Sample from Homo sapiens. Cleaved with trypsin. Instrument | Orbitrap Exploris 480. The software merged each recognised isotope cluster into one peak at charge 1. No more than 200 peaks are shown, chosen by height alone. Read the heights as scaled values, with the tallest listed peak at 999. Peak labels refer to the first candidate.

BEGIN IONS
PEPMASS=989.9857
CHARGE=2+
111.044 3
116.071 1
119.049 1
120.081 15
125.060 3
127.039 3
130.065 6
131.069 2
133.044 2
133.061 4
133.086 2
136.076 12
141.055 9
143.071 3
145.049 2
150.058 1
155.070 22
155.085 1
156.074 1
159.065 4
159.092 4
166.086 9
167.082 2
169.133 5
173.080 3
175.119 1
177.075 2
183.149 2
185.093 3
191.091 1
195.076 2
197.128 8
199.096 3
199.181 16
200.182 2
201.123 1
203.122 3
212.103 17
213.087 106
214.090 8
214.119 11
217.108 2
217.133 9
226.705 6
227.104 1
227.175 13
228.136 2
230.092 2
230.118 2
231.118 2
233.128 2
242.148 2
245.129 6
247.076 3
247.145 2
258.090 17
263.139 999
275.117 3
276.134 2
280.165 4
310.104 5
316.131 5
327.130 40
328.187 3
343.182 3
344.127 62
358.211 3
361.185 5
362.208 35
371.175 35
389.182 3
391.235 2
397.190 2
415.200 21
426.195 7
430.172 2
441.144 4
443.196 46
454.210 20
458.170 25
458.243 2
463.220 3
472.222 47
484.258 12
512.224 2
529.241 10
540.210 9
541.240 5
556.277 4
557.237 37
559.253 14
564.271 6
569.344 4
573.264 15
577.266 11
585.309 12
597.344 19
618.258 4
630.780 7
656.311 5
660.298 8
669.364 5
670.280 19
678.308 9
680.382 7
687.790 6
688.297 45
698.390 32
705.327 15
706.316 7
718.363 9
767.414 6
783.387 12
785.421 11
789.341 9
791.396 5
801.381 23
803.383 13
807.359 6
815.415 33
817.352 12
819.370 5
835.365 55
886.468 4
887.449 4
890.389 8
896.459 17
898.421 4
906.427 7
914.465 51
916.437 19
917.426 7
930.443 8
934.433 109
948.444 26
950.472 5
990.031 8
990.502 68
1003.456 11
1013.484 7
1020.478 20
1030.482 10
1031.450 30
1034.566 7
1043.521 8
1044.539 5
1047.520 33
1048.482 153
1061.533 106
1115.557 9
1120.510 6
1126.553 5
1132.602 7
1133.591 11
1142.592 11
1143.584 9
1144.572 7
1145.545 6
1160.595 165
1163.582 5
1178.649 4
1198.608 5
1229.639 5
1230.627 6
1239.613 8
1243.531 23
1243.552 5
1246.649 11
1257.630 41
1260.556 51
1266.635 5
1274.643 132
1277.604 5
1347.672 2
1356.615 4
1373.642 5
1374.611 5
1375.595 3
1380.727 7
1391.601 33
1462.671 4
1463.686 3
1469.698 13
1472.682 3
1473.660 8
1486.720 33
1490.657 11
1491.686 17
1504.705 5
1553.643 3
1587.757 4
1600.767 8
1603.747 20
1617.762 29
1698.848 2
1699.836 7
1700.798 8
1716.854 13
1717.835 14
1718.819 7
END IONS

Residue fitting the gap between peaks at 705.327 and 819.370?
That is a gap of 114.043, so it matches asparagine (N) (residue mass 114.043).

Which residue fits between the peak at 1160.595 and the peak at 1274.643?
For a gap of 114.048, the match is asparagine (N), with residue mass 114.043.

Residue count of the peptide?
It has 17 residues.

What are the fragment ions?
y1 +F at 166.086 | y2 +P at 263.139 | y3 +V at 362.208 | y6 +PDM at 705.327 | y7 +N at 819.370 | b2 +IL at 227.175 | b4 +PC(cam) at 484.258 | b5 +L at 597.344 | b6 +T at 698.390 | b7 +S at 785.421 | b8 +E at 914.465 | b9 +F at 1061.533 | b10 +V at 1160.595 | b11 +N at 1274.643 | b13 +PD at 1486.720 | b14 +M at 1617.762 | y2-H2O at 245.129 | y9-NH3 at 1048.482 | b6-H2O at 680.382 | b7-H2O at 767.414 | b8-H2O at 896.459 | b9-H2O at 1043.521 | b10-H2O at 1142.592 | b13-NH3 at 1469.698 | a2 at 199.181 | a5 at 569.344 | a8 at 886.468 | a10 at 1132.602 | a11 at 1246.649 | int VP-CO at 169.133 | int PD-CO at 185.093 | int VP at 197.128 | int MV-CO at 203.122 | int NP at 212.103 | int PD at 213.087 | int VN at 214.119 | int MV at 231.118 | int DM at 247.076 | int FV at 247.145 | int PC(cam) at 258.090 | int NPD at 327.130 | int PDM at 344.127 | int FVN at 361.185 | int LPC(cam) at 371.175 | int VNPD at 426.195 | int PDMV at 443.196 | int NPDM at 458.170 | int FVNP at 458.243 | int SEFV at 463.220 | int PC(cam)LT at 472.222 | int PC(cam)LTS at 559.253 | int PC(cam)LTSE at 688.297 | Imm-F at 120.081 | Imm-C(cam) at 133.044 | a2 13C at 200.182 | int PD 13C at 214.090

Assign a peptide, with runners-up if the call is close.
ILPC(cam)LTSEFVNPDMVPF
Posterior probability: 99%
Lower-ranked matches: none found

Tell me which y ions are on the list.
y1, y2, y3, y6 and y7.

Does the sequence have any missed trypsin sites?
No missed cleavages.